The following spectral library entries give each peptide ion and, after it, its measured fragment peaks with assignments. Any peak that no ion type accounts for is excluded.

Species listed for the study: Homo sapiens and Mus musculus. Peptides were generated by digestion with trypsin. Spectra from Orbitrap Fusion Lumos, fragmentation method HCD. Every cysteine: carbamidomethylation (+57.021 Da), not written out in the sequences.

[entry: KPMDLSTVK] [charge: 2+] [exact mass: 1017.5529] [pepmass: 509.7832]
   peak_mz     I(rel) annotation
   147.113         16        y1+
   226.156          5        b2+
   246.181          5        y2+
   339.186          2    b3-H2O+
   344.128          6 internal PMD
   347.229          3        y3+
   434.261          5        y4+
   445.737         28       y8++
   457.212          4 internal PMDL
   472.223          4        b4+
   500.780         17 precursor-H2O++
   501.271         25 precursor-NH3++
   544.244          3 internal PMDLS
   547.346          8        y5+
   585.302          5        b5+
   654.328          2    b6-H2O+
   662.372         13        y6+
   672.339          3        b6+
   755.374          6    b7-H2O+
   756.364          2    b7-NH3+
   773.387         11        b7+
   793.412         24        y7+
   844.457          2        a8+
   854.444          6    b8-H2O+
   872.454         14        b8+
   890.465        100        y8+
END
Reliability: secure, 99%

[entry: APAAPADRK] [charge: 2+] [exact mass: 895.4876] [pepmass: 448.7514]
   peak_mz     I(rel) annotation
   141.102         24        a2+
   147.113         12        y1+
   169.097         30        b2+
   222.124          6    b3-H2O+
   240.135         47        b3+
   283.177         13        a4+
   293.669          9       y5++
   303.214          9        y2+
   311.172         21        b4+
   329.188          4       y6++
   364.706          1       y7++
   413.233         41       y8++
   418.241          1        y3+
   439.747          2 precursor-H2O++
   489.278          4        y4+
   568.321          3    y5-H2O+
   569.305          3    y5-NH3+
   586.331        100        y5+
   657.368         34        y6+
   710.393          2    y7-H2O+
   711.381          1    y7-NH3+
   728.405         58        y7+
   825.457          6        y8+
END
Reliability: secure, 99%

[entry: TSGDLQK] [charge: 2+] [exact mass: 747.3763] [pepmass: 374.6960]
   peak_mz     I(rel) annotation
   147.113        100        y1+
   161.092         68        a2+
   171.076         15    b2-H2O+
   189.087         48        b2+
   257.161         16    y2-H2O+
   258.145         52    y2-NH3+
   260.088         37 internal SGD
   275.171         21        y2+
   286.140         17 internal GDL
   388.254         30        y3+
   560.305         94        y5+
   629.328         13    y6-H2O+
   647.336         85        y6+
END
Reliability: probable, 95%